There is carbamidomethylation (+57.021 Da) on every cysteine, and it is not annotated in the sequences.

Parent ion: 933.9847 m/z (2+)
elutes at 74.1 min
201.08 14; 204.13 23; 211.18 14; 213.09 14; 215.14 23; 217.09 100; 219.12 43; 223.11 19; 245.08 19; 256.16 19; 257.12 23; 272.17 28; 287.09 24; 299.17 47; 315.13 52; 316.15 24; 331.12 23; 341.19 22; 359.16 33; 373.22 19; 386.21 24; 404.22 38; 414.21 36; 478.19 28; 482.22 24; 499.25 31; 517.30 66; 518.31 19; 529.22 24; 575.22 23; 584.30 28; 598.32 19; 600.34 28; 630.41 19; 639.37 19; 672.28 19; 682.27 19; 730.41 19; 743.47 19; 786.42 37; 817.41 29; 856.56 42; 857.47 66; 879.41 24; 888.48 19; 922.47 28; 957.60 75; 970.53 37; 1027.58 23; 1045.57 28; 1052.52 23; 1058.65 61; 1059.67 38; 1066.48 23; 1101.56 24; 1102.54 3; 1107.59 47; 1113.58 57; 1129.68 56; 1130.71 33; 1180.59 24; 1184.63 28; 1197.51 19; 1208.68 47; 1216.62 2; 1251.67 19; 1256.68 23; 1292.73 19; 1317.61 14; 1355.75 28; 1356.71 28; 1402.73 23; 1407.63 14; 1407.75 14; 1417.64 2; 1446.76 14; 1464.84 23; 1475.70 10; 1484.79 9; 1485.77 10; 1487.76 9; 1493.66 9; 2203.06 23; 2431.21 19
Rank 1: SEVSGDYATTLLILAEGK
Match confidence: 99%
Other candidates: none
Elemental formula: C82H135N19O30 | Calculated mass: 1865.9622 Da | Share of listed intensity explained: 28% | Cleavages seen: 12 of 17 | Observed mass: 1865.955 Da | Stretches of unproven order: S1-E2, S4-G5, A15-E16, G17-K18
Labelled peaks: 217.09 [b2], 957.60 [y9], 517.30 [y5], 1058.65 [y10], 1129.68 [y11], 856.56 [y8], 404.22 [y4], 359.16 [int VSGD], 386.21 [y4-H2O], 316.15 [b3], 204.13 [y2], 575.22 [b6], 743.47 [y7], 1292.73 [y12], 1407.75 [y13], 1446.76 [y14-H2O]

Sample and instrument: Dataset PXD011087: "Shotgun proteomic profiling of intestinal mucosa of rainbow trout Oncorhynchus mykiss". Species of origin: Oncorhynchus mykiss. Sample conditions: material: posterior intestinal mucosa; treatment: Yersinia ruckeri biotype 1 (CSF007-82) bath exposure; time: 3 days post exposure; extract: FASP tryptic digest. Proteins were cut into peptides with trypsin. Instrument | TripleTOF 5600.